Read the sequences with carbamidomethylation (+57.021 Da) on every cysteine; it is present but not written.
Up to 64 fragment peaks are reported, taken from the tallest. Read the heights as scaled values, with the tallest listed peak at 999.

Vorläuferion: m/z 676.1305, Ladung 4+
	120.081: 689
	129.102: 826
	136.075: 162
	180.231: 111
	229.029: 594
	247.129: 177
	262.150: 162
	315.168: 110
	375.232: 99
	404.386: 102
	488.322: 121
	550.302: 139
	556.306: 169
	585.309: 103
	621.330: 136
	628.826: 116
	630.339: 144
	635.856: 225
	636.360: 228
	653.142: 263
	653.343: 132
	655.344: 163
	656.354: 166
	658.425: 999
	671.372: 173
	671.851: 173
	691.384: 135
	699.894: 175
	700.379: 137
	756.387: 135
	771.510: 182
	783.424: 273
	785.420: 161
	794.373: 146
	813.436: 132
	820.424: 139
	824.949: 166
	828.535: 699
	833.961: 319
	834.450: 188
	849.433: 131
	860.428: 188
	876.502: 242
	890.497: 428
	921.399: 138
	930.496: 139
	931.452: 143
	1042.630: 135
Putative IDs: {"KTGVKGLTAVSNNAGVDNFGLGLLLRS": "high, 90%"}
Mods: none
Molecular formula: C118H201N35O37
Theoretical neutral mass: 2700.4923 Da
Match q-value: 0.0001
Precursor neutral mass: 2700.493 Da
Stretches of unproven order: K1-S11, V16-F19, G22-L23, R26-S27
Marked peaks: immonium F (120.081) | y2+ (262.150) | y3+ (375.232) | y4+ (488.322) | b13++ (635.856) | b13++ isotope (636.360) | y6+ (658.425) | b14++ (671.372) | b15-NH3++ (691.384) | b15++ (699.894) | y7+ (771.510) | y8+ (828.535) | b11+ (1042.630)

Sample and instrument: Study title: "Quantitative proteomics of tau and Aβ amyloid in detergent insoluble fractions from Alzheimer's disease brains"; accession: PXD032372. Material from Homo sapiens was analysed. Experimental condition: material: frontal cortex; clinical group: Alzheimer's disease. The sample was digested using Lys-N. Acquired on Orbitrap Eclipse with HCD.